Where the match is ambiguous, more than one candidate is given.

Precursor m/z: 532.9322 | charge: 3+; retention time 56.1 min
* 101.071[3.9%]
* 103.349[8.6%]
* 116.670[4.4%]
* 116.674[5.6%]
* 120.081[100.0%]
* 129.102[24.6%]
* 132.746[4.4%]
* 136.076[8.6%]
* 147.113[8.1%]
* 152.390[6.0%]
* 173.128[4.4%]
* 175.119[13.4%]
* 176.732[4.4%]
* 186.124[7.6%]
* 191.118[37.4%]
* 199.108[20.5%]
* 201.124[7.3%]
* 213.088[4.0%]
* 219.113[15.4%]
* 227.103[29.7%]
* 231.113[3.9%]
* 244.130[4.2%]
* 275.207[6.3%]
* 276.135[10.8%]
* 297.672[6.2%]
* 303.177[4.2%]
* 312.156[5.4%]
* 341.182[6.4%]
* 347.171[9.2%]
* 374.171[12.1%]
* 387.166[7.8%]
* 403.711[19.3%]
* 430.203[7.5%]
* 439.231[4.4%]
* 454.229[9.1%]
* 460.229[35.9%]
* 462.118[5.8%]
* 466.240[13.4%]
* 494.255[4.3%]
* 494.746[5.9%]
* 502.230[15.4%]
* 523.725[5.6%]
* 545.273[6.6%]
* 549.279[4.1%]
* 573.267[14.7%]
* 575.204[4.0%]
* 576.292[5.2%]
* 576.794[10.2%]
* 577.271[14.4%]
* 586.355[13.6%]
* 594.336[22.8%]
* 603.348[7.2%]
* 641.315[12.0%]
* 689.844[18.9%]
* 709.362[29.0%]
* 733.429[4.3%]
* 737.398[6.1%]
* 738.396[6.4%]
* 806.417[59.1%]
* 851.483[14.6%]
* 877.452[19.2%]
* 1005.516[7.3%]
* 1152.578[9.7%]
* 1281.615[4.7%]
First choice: FAPEFQAPN(deam)KYQR, firm
Theoretical neutral mass: 1595.7732 Da
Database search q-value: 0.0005
Observed mass: 1595.775 Da
Order not fixed by the main ion series: F1-A2
Marked peaks:
* 101.071[3.9%] imm(Q)
* 103.349[8.6%] none
* 116.670[4.4%] none
* 116.674[5.6%] none
* 120.081[100.0%] imm(F)
* 129.102[24.6%] none
* 132.746[4.4%] none
* 136.076[8.6%] imm(Y)
* 147.113[8.1%] none
* 152.390[6.0%] none
* 173.128[4.4%] none
* 175.119[13.4%] y1
* 176.732[4.4%] none
* 186.124[7.6%] none
* 191.118[37.4%] a2
* 199.108[20.5%] internal PE-CO
* 201.124[7.3%] none
* 213.088[4.0%] internal PN(deam)
* 219.113[15.4%] b2
* 227.103[29.7%] internal PE
* 231.113[3.9%] none
* 244.130[4.2%] internal N(deam)K
* 275.207[6.3%] none
* 276.135[10.8%] internal FQ
* 297.672[6.2%] y4(2+)
* 303.177[4.2%] y2
* 312.156[5.4%] none
* 341.182[6.4%] internal PN(deam)K
* 347.171[9.2%] internal FQA
* 374.171[12.1%] internal PEF
* 387.166[7.8%] none
* 403.711[19.3%] y6(2+)
* 430.203[7.5%] none
* 439.231[4.4%] y7(2+)
* 454.229[9.1%] none
* 460.229[35.9%] y11(3+)
* 462.118[5.8%] none
* 466.240[13.4%] y3
* 494.255[4.3%] none
* 494.746[5.9%] y8-NH3(2+)
* 502.230[15.4%] internal PEFQ
* 523.725[5.6%] none
* 545.273[6.6%] none
* 549.279[4.1%] none
* 573.267[14.7%] internal PEFQA
* 575.204[4.0%] none
* 576.292[5.2%] none
* 576.794[10.2%] y9(2+)
* 577.271[14.4%] none
* 586.355[13.6%] none
* 594.336[22.8%] y4
* 603.348[7.2%] none
* 641.315[12.0%] y10(2+)
* 689.844[18.9%] y11(2+)
* 709.362[29.0%] y5
* 733.429[4.3%] none
* 737.398[6.1%] none
* 738.396[6.4%] none
* 806.417[59.1%] y6
* 851.483[14.6%] none
* 877.452[19.2%] y7
* 1005.516[7.3%] y8
* 1152.578[9.7%] y9
* 1281.615[4.7%] y10

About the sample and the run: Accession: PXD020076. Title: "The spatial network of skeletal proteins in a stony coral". Source species: Stylophora pistillata. Digest: trypsin. Spectrometer: Q Exactive HF.